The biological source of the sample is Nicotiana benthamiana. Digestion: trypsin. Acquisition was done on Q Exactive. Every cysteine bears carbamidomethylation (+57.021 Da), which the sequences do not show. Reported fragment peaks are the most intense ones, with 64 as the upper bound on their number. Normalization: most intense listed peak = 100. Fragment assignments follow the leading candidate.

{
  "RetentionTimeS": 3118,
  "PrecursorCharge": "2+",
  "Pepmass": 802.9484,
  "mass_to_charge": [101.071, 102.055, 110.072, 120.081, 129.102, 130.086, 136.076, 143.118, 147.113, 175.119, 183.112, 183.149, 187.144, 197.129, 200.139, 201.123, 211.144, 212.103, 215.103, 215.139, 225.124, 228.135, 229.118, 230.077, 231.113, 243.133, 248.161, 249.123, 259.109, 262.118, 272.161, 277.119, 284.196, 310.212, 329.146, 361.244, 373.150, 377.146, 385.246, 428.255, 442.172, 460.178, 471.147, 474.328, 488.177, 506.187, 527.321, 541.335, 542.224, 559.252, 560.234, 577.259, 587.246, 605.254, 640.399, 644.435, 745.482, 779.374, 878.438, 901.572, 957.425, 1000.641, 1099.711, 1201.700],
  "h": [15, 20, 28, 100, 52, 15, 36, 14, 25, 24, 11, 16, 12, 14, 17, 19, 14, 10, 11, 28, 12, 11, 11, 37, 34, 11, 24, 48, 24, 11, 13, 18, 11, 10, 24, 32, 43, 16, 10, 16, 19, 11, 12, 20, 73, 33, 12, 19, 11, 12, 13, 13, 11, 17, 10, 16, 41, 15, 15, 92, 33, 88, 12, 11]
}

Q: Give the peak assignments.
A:
ion	m/z
y1 +K	147.11
y2 +T	248.16
y3 +L	361.24
y4 +I	474.33
y6 +GL	644.44
y7 +T	745.48
y9 +GV	901.57
y10 +V	1000.64
y11 +V	1099.71
b2 +EF	277.12
b4 +ND	506.19
b5 +V	605.25
y1-H2O	129.10
y1-NH3	130.09
b2-H2O	259.11
b3-H2O	373.15
b4-H2O	488.18
b5-H2O	587.25
a1	102.06
a2	249.12
a5	577.26
int. VT-H2O	183.11
int. LT-CO	187.14
int. LT-H2O	197.13
int. VT	201.12
int. DV	215.10
int. LT	215.14
int. ND	230.08
int. FN	262.12
int. TGL	272.16
int. GLI	284.20
int. NDV	329.15
int. FND	377.15
int. TGLI	385.25
imm(F)	120.08

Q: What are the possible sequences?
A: EFNDVVGVTGLILTK (0.99)

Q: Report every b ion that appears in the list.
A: b2, b4 and b5.